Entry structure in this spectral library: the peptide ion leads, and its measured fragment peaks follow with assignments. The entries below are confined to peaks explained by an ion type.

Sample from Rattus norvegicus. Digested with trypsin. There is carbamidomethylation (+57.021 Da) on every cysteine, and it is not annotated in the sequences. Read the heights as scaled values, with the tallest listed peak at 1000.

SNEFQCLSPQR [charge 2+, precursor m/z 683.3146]
(120.081,426) <F immonium>
(185.056,413) <b2-17>
(202.082,1000) <b2>
(314.098,440) <b3-17>
(331.124,802) <b3>
(400.230,845) <y3>
(487.260,887) <y4>
(600.344,414) <y5>
(760.373,688) <y6>
(888.434,707) <y7>
(1035.497,575) <y8>
Probability: 99%

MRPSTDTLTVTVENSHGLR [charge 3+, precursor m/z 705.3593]
(102.055,175) <E immonium>
(110.071,454) <H immonium>
(173.128,891) <int TV-28>
(175.119,555) <y1>
(201.123,373) <int TV>
(271.122,460) <b2-17>
(288.149,347) <b2>
(345.224,368) <y3>
(395.181,299) <b7^2>
(401.166,152) <int PSTD>
(482.282,274) <y4>
(493.241,229) <b9-18^2>
(502.247,183) <b9^2>
(569.315,259) <y5>
(683.357,676) <y6>
(688.307,914) <b6>
(771.342,255) <b7-18>
(789.354,896) <b7>
(795.372,163) <y7-17>
(812.400,821) <y7>
(874.442,255) <a8>
(902.438,536) <b8>
(911.467,696) <y8>
(975.486,175) <a9>
(985.475,538) <b9-18>
(1003.488,377) <b9>
(1012.515,1000) <y9>
(1111.582,239) <y10>
(1212.627,235) <y11>
Probability: 99%

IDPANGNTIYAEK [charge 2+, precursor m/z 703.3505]
(102.055,89) <E immonium>
(129.102,423) <y1-18>
(130.086,228) <y1-17>
(136.076,212) <Y immonium>
(141.102,1000) <int PA-28>
(147.113,415) <y1>
(169.097,613) <int PA>
(185.092,133) <int DP-28>
(201.123,243) <a2>
(213.087,130) <int DP>
(229.118,203) <b2>
(235.107,103) <int YA>
(258.145,342) <y2-18>
(273.119,88) <int GNT>
(276.155,200) <y2>
(283.140,232) <int PAN>
(284.124,122) <int DPA>
(347.192,314) <y3>
(387.162,86) <int NGNT>
(510.256,503) <y4>
(580.782,84) <y11-17^2>
(589.295,106) <y11^2>
(589.796,133) <y11^2 M+1>
(623.340,148) <y5>
(724.385,110) <y6>
(838.428,74) <y7>
(895.450,236) <y8>
(992.463,97) <y9-17>
(1009.492,439) <y9>
(1080.529,274) <y10>
(1177.582,92) <y11>
Probability: 99%

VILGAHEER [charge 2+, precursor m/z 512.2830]
(110.072,268) <H immonium>
(175.119,277) <y1>
(185.165,1000) <a2>
(213.159,319) <b2>
(285.635,92) <y4^2>
(304.161,225) <y2>
(349.664,209) <y6^2>
(406.207,214) <y7^2>
(433.203,101) <y3>
(570.262,156) <y4>
(641.298,97) <y5>
(698.320,539) <y6>
(811.403,720) <y7>
Probability: 99%